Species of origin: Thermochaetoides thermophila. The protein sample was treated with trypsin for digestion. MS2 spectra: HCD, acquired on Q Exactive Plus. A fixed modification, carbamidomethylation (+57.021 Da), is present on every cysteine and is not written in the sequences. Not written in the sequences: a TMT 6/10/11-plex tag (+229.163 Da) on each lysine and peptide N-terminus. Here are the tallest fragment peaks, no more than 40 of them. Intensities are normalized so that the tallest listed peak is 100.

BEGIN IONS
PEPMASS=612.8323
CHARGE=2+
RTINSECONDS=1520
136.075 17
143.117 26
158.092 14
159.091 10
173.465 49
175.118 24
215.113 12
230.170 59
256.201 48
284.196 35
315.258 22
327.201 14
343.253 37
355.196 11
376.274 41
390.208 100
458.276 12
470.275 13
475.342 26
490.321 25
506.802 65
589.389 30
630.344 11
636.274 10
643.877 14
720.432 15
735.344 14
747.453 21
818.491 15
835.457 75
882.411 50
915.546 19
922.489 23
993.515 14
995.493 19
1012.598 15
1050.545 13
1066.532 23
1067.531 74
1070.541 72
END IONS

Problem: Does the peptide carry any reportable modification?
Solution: No, none.

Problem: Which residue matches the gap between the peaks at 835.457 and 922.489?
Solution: Gap 87.032: serine (S), residue mass 87.032.

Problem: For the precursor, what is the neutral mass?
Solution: The neutral mass is 1223.650 Da, from (m/z − 1.00728) × 2.

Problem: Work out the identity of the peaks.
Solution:
y1+: 175.118
y4+: 390.208
y6+: 636.274
y7+: 735.344
y8+: 882.411
b1+: 343.253
b2+: 490.321
b3+: 589.389
b4+: 720.432
b5+: 835.457
b6+: 922.489
b8+: 1050.545
y1-NH3+: 158.092
y2-NH3+: 215.113
a1+: 315.258
tag ion: 230.170

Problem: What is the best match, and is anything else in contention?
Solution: {"LFVMDSAGR": "secure"}

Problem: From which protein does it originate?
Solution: Transcription initiation factor TFIID subunit 12 domain-containing protein (CTHT_0016500, G0S2A1, Chaetomium thermophilum), residues 292 to 300.

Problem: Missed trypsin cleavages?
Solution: No.

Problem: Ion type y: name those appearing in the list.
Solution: y1, y4, y6, y7 and y8.